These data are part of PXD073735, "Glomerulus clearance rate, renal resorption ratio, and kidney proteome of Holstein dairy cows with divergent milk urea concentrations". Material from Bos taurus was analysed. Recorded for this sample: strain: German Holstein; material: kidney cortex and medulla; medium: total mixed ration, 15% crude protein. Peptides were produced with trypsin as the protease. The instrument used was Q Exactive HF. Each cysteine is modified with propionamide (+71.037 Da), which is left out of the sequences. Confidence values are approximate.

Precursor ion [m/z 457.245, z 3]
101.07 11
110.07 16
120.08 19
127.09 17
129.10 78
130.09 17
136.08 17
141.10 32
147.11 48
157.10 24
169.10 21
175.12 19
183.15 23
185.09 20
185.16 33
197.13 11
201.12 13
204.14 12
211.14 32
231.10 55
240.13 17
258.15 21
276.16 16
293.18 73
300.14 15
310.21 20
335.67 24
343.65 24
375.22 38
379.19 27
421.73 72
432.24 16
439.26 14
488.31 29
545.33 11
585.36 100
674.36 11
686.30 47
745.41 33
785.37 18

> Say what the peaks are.
129.10 y1-H2O; 130.09 y1-NH3; 147.11 y1; 157.10 a2; 183.15 PL-CO internal; 185.09 b2; 197.13 VP internal; 211.14 PL internal; 258.15 y2-H2O; 276.16 y2; 293.18 y5++; 310.21 VPL internal; 343.65 b6++; 375.22 y3; 439.26 PLVE internal; 488.31 y4; 585.36 y5; 686.30 b6; 785.37 b7

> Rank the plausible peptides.
- SPEKEDVPLVEK - very high, 99%

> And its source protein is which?
AP-3 complex subunit delta-1 (AP3D1, Q865S1), residues 829 to 840 (not unique: other genes encoding it, 5).

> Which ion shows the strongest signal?
m/z 585.36 is due to y5, that is, the last 5 residues (PLVEK), charge 1+.

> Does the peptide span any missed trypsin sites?
1 left uncut: after K4.

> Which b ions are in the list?
b2, b6 and b7.